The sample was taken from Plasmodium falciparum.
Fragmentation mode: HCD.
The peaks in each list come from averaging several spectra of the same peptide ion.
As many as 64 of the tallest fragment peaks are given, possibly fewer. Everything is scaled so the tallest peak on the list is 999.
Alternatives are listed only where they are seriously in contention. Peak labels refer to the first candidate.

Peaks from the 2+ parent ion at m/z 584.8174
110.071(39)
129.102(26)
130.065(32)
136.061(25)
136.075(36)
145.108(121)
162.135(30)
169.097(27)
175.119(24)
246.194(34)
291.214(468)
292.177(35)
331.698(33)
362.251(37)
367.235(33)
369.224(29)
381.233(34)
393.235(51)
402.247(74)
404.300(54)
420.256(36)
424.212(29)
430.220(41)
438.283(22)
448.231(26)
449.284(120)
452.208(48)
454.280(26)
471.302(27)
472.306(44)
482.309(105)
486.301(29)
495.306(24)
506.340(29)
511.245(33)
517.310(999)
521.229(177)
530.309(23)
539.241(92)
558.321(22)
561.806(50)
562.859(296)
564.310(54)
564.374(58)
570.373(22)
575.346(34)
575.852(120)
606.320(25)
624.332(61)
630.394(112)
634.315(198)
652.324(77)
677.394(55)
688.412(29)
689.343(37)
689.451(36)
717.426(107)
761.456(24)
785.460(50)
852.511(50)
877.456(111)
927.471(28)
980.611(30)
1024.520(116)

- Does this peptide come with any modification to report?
  Yes: an iTRAQ 4-plex tag on the N-terminus, carbamidomethylation on C2 and an iTRAQ 4-plex tag on K7.

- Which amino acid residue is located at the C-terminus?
  Lysine, written K.

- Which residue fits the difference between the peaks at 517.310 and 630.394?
  The separation is 113.084, consistent with leucine or isoleucine (L/I) at residue mass 113.084.

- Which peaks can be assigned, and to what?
  291.214 is y1 | 420.256 is y2 | 517.310 is y3 | 630.394 is y4 | 717.426 is y5 | 877.456 is y6 | 292.177 is b1 | 452.208 is b2 | 539.241 is b3 | 652.324 is b4 | 402.247 is y2-H2O | 521.229 is b3-H2O | 634.315 is b4-H2O | 424.212 is a2 | 511.245 is a3 | 624.332 is a4 | 145.108 is tag ion

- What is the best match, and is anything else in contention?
  #1 [+144.1021]-FC[+57.0215]SLPEK[+144.1021] - 99%

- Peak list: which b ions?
  b1, b2, b3 and b4.

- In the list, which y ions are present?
  y1, y2, y3, y4, y5 and y6.

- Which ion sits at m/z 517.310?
  You are looking at y3 at m/z 517.310, which corresponds to the last 3 residues (PEK), charge 1+.